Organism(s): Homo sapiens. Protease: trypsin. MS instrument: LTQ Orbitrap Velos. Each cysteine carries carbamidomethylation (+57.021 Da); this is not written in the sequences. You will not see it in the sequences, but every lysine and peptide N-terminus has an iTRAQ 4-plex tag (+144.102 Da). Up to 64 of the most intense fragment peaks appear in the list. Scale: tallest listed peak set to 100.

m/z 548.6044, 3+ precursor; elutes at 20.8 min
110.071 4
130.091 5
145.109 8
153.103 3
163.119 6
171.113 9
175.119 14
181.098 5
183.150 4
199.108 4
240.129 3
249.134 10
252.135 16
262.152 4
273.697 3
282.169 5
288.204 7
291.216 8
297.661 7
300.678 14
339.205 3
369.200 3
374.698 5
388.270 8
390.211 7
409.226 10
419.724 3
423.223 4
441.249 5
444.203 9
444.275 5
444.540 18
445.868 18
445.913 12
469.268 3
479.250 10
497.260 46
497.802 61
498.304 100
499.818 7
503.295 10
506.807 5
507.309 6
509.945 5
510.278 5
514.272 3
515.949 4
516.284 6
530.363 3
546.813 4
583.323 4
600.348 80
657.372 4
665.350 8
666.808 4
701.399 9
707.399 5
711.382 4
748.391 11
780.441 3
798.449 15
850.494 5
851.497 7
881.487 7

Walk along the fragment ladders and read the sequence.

Precursor at m/z 548.6044 and 3+, hence neutral mass 1642.791 Da.

For the y series, read from the C-terminus and start from water plus a proton (19.018):
y1 175.119: +156.101 = R
y2 262.152: +87.033 = S
y3 390.211: +128.059 = Q
y4 503.295: +113.084 = L/I
y5 600.348: +97.053 = P
y6 701.399: +101.051 = T
y7 798.449: +97.050 = P
Spacing between the final y ion and MH+: 845.35 = a gap, not read here

b series (read from the N-terminus; start 1.007, a proton):
b1 282.169: +281.162 = H with the terminal +144.10
b2 369.200: +87.031 = S
b3 497.260: +128.060 = Q
b5 665.350: +168.090 = a gap consistent with A + P

b 665.350 plus y 798.449 differs from the neutral mass plus two protons by 181.01 = T(+79.97)

Together the steps give HSQ(168.090 Da)T(ph)PTPLQSR, with each open stretch written as its mass. Read L as L or I.

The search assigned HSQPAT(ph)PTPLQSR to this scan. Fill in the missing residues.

PA accounts for the 168.090 gap (calc. 168.090).
The peptide's calculated mass is 1642.795 Da.

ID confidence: 99%
Fragment annotation: 110.071 H immonium; 145.109 tag ion; 171.113 PT-CO internal; 175.119 y1; 181.098 PT-H2O internal; 199.108 PT internal; 240.129 b3-H2O²⁺; 249.134 b3²⁺; 262.152 y2; 282.169 b1; 297.661 b4²⁺; 300.678 y5²⁺; 339.205 PLQ internal; 369.200 b2; 374.698 b6-H3PO4²⁺; 390.211 y3; 423.223 b7-H3PO4²⁺; 441.249 y8-H3PO4²⁺; 469.268 a3; 479.250 b3-H2O; 497.260 b3; 503.295 y4; 515.949 precursor-H3PO4³⁺; 516.284 precursor-H3PO4³⁺ iso1; 583.323 y5-NH3; 600.348 y5; 665.350 b5; 701.399 y6; 748.391 b6-H3PO4; 780.441 y7-H2O; 798.449 y7; 881.487 y8-H3PO4